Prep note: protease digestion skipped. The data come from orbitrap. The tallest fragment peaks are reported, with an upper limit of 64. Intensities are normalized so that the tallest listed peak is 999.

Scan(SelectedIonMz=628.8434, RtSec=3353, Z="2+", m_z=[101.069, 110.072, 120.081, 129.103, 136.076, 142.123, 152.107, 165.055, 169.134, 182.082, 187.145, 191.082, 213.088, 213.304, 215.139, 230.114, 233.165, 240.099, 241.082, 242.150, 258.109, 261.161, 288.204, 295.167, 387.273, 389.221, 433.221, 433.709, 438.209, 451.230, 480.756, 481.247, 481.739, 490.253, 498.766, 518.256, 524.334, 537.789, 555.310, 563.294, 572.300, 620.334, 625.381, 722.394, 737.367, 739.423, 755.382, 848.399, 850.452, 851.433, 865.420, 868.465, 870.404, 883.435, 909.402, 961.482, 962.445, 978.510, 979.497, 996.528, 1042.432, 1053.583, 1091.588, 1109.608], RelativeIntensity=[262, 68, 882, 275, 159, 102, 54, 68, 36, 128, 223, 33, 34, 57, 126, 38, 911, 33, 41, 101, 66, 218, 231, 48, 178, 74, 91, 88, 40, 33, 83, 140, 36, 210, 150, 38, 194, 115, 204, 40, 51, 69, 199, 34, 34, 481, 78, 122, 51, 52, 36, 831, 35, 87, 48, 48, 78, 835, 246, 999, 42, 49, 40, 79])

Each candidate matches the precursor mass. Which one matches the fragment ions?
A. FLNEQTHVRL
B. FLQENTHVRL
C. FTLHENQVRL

B - FLQENTHVRL.

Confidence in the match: 99%
Annotation: 996.528 y8; 233.165 a2; 120.081 imm F; 978.510 y8-H2O; 868.465 y7; 739.423 y6; 979.497 y8-NH3; 288.204 y2; 261.161 b2; 490.253 y8-NH3^2; 555.310 y9^2; 625.381 y5; 524.334 y4; 387.273 y3; 498.766 y8^2; 242.150 internal LQ; 1109.608 y9; 389.221 b3; 620.334 precursor-NH3^2; 110.072 imm H; 258.109 internal QE; 851.433 y7-NH3; 850.452 y7-H2O; 1091.588 y9-H2O; 563.294 b9^2; 230.114 internal QE-CO; 870.404 b7; 722.394 y6-NH3; 240.099 internal QE-H2O